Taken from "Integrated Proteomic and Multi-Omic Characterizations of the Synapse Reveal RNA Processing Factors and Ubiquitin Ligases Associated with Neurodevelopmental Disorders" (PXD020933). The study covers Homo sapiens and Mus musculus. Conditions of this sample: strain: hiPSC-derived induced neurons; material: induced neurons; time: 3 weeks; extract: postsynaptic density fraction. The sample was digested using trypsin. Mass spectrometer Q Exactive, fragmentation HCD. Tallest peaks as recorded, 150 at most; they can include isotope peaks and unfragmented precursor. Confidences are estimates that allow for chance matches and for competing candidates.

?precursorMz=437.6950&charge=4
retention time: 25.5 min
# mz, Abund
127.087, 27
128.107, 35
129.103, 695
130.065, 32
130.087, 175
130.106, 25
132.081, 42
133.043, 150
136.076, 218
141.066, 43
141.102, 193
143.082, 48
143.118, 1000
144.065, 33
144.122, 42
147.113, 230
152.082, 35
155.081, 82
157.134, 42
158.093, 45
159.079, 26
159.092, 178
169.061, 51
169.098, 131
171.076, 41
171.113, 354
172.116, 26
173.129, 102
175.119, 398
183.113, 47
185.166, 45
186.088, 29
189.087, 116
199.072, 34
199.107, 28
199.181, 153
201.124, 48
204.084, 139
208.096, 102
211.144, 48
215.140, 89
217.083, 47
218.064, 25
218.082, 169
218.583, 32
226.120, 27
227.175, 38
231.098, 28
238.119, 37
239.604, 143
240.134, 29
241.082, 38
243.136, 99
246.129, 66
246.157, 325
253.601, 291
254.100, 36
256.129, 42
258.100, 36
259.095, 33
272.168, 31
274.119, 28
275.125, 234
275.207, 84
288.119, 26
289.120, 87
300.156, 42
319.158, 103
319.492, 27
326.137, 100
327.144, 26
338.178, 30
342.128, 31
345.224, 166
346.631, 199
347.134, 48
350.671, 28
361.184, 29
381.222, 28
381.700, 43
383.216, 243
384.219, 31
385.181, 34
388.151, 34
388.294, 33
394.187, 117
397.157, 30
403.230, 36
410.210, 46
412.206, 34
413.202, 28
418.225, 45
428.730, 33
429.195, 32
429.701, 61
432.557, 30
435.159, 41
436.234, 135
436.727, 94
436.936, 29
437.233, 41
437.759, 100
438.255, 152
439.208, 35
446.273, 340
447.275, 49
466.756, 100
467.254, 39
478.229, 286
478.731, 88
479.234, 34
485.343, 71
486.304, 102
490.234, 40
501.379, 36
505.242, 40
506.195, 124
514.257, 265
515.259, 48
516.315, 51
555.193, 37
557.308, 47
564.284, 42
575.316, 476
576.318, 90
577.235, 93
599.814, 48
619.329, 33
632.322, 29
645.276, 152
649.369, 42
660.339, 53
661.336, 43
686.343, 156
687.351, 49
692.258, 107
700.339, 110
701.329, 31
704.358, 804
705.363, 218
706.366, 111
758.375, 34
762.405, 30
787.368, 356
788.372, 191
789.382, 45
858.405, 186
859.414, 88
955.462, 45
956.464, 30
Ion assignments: {"175.119": "y1", "246.157": "y2", "383.216": "y3", "514.257": "y4", "700.339": "y5", "350.671": "y5++", "787.368": "y6", "394.187": "y6++", "858.405": "y7", "429.701": "y7++", "955.462": "y8", "478.229": "y8++", "319.158": "y8+++", "275.125": "b2", "435.159": "b3", "218.082": "b3++", "506.195": "b4", "253.601": "b4++", "577.235": "b5", "289.120": "b5++", "692.258": "b6", "346.631": "b6++", "397.157": "b7++", "158.093": "y1-NH3", "385.181": "y6-H2O++", "388.151": "b7-H2O++", "238.119": "internal PAS-H2O", "256.129": "internal PAS", "288.119": "internal ADT", "133.043": "imm. C(cam)", "159.092": "imm. W", "218.583": "b3++ isotope", "254.100": "b4++ isotope", "319.492": "y8+++ isotope", "347.134": "b6++ isotope", "384.219": "y3 isotope", "478.731": "y8++ isotope", "479.234": "y8++ 2nd isotope", "515.259": "y4 isotope", "788.372": "y6 isotope", "789.382": "y6 2nd isotope", "859.414": "y7 isotope", "956.464": "y8 isotope"}
Hits:
- HHC[Carbamidomethyl]AADTPASWMHAR (prob. 99%)
Modified residues: carbamidomethylation on C3
Elemental formula: C73H106N26O21S2
Calculated monoisotopic mass: 1746.7467 Da
Error: +2.4 ppm
Explained intensity: 34%
Cleavages seen: 13 of 14
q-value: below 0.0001
Order not shown by the fragments: none